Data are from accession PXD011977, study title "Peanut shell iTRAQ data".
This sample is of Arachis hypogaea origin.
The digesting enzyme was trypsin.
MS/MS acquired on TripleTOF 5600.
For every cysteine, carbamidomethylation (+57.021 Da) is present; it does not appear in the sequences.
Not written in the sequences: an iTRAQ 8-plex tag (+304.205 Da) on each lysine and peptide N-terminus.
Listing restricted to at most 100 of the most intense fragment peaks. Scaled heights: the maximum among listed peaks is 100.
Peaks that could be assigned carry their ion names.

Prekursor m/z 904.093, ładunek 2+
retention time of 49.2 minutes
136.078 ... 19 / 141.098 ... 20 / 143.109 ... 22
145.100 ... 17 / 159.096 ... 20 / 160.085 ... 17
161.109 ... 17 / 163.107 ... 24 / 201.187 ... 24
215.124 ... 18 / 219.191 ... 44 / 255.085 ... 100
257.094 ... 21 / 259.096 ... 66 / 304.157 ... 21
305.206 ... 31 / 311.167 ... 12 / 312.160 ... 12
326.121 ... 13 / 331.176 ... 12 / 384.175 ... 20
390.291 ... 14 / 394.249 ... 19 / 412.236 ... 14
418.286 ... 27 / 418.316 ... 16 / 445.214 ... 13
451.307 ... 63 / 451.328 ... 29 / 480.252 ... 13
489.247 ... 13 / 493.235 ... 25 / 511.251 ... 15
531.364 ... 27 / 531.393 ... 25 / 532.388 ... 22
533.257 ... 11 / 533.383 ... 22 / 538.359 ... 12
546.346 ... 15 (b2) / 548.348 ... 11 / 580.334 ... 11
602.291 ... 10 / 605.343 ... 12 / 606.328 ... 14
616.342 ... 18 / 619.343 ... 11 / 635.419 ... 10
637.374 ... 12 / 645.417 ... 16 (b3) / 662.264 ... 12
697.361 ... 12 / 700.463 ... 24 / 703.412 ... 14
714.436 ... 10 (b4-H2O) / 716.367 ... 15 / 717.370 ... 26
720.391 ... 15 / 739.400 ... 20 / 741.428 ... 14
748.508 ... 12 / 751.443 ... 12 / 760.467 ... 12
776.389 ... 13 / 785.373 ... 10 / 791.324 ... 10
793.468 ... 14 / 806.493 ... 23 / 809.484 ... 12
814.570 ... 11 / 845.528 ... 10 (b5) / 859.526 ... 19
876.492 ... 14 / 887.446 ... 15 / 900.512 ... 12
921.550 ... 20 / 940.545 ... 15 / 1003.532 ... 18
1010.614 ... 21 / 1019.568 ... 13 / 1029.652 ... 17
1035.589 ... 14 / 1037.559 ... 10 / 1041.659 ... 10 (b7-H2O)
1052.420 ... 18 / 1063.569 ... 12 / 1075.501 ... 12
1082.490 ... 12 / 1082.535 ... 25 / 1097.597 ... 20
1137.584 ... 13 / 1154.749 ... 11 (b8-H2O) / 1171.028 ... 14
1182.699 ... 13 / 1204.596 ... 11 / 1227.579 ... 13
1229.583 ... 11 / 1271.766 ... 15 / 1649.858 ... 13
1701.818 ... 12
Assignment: LQVSLITLALK
Match confidence: 85%
Close rivals: another sequence or form, 15%
PTMs: only the fixed ones | Formula: C70[13C]14H151N19[15N]2O21 | Matched intensity: 4% | Order not fixed by the main ion series: L1-Q2, S4-L5, I6-K11